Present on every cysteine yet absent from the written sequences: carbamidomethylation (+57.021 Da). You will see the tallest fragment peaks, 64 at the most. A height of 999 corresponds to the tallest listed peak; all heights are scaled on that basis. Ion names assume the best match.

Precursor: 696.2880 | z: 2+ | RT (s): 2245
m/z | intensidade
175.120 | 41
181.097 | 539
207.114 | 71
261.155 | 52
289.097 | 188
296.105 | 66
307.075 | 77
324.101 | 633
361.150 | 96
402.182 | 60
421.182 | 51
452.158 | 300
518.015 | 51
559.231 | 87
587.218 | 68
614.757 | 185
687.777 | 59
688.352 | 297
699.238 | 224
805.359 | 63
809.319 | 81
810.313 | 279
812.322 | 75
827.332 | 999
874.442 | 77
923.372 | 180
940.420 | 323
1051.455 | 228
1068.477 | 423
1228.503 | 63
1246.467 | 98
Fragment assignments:
261.155 y2
421.182 y3
827.332 y7
940.420 y8
1068.477 y9
1228.503 y10
614.757 y10++
324.101 b2
452.158 b3
809.319 y7-H2O
810.313 y7-NH3
1051.455 y9-NH3
296.105 a2
687.777 precursor-NH3++
289.097 int(CQ)
402.182 int(CQL)
ID: YCQLPTGECNK plus a sodium ion in place of a proton (+21.982 Da), site not determined
Confidence: highly likely, 90%
Observed mass: 1390.561 Da

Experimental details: Cleaved with trypsin. The mass spectrometer was Q Exactive.